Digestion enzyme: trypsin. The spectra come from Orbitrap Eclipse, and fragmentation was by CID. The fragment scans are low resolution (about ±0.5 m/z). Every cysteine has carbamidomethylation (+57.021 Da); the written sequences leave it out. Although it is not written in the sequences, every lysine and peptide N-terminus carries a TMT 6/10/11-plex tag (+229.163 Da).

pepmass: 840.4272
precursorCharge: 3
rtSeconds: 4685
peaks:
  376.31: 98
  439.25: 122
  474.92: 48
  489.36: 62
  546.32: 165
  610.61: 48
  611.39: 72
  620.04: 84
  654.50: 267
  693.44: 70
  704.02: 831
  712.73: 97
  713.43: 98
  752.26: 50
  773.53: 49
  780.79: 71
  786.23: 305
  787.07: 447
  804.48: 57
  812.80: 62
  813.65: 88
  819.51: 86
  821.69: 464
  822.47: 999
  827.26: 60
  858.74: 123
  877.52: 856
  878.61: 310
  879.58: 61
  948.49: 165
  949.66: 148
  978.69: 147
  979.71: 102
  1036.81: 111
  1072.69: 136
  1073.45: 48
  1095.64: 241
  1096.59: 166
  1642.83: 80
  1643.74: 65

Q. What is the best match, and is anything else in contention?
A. FDSNEEDTASVFAPSFGLK (almost certain)

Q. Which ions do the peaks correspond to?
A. 376.31 y1 | 439.25 y6(2+) | 474.92 y7(2+) | 489.36 y2 | 546.32 y3 | 610.61 b9-H2O(2+) | 620.04 b9(2+) | 654.50 b10-H2O(2+) | 704.02 b11-H2O(2+) | 712.73 b11(2+) | 786.23 b12(2+) | 804.48 b5-H2O | 812.80 b13-H2O(2+) | 821.69 b13(2+) | 822.47 b5 | 877.52 y6 | 878.61 y6 isotope | 948.49 y7 | 978.69 b16-H2O(2+) | 1072.69 b18(2+) | 1095.64 y8 | 1096.59 y8 isotope | 1642.83 b13 | 1643.74 b13 isotope

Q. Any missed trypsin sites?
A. There are none.

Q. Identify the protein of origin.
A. DNA topoisomerase 2-beta (Top2b, Q64511), residues 1451 to 1469.

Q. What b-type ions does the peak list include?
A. b5, b9, b11, b12, b13 and b18.